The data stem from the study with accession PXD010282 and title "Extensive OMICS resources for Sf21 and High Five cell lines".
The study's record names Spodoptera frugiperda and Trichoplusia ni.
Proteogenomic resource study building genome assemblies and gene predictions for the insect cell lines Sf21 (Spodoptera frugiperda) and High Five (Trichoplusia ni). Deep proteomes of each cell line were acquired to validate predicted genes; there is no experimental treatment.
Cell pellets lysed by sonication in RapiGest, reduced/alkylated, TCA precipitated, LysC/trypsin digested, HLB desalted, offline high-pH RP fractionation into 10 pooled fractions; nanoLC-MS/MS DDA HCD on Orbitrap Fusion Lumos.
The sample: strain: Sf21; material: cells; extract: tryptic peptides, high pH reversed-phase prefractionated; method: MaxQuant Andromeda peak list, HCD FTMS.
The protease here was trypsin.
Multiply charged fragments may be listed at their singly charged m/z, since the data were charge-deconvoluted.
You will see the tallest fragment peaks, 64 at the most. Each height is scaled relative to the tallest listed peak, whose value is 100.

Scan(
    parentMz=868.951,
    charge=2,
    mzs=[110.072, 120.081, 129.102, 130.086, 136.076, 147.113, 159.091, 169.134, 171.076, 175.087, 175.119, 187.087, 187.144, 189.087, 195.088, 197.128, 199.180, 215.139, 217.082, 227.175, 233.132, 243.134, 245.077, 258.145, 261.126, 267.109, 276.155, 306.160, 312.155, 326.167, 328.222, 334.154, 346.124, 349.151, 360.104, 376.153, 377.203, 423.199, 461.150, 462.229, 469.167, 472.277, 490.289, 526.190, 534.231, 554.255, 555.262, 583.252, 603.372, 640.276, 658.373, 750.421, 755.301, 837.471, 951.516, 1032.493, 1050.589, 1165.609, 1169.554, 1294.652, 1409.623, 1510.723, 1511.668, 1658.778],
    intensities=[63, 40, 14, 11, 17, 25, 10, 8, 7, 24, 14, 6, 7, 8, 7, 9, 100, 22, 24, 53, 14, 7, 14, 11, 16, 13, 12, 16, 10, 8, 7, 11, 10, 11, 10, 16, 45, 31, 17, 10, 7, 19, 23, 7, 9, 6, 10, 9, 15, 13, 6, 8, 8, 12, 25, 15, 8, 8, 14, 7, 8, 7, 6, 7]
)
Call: ILTDEDVNSFLITEK
Assignment confidence: confident, 99%
Not ruled out: none in contention
Calculated monoisotopic mass: 1735.8880 Da; Intensity explained: 57%; Bonds covered: 12 of 14; Stretches of unproven order: S9-F10
Annotation: 147.113 = y1 +K, 276.155 = y2 +E, 377.203 = y3 +T, 490.289 = y4 +I, 603.372 = y5 +L, 837.471 = y7 +SF, 951.516 = y8 +N, 1050.589 = y9 +V, 1165.609 = y10 +D, 1294.652 = y11 +E, 1510.723 = y13 +TD, 227.175 = b2 +IL, 328.222 = b3 +T, 129.102 = y1-H2O, 130.086 = y1-NH3, 258.145 = y2-H2O, 472.277 = y4-H2O, 199.180 = a2, 187.144 = int LT-CO, 189.087 = int TD-CO, 197.128 = int LT-H2O, 215.139 = int LT, 217.082 = int TD, 245.077 = int DE, 346.124 = int TDE, 349.151 = int NSF, 360.104 = int DED, 461.150 = int TDED, 120.081 = imm(F)